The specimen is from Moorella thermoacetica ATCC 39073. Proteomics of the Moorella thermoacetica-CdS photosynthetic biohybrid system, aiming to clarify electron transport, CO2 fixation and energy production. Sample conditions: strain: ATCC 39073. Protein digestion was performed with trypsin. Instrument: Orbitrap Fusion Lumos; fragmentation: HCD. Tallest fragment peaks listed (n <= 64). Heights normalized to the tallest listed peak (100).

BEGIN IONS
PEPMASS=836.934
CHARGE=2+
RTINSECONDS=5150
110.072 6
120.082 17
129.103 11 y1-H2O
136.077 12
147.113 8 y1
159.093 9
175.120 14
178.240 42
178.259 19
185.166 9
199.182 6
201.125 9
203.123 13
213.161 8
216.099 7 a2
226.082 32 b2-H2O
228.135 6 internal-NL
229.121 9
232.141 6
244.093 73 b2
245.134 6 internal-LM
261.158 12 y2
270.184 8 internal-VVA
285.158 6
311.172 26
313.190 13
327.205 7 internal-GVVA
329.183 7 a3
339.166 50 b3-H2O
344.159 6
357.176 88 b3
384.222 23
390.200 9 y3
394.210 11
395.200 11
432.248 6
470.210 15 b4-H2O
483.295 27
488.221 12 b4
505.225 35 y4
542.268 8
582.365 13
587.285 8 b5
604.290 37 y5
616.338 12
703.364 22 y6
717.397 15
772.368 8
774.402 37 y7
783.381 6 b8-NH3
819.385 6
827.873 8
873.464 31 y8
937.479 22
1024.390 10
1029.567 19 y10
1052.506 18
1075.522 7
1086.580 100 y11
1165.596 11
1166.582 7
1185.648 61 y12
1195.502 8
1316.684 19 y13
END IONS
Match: ENLMVGGVVAVVDENK
Match probability: 99%
Mods: none; Monoisotopic mass: 1671.8502 Da; Share of listed intensity explained: 61%; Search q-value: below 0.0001; Observed mass: 1671.853 Da; Order taken from the database: E1-N2, G7-V8
Likely interfering peptide: TAMSHGYEM[+15.9949]IGFLDGYTGVVEGR (3+, m/z 836.05): 175.120 = y1; 232.141 = y2; 616.338 = y6; 937.479 = y9; 1024.390 = b9; 1052.506 = y10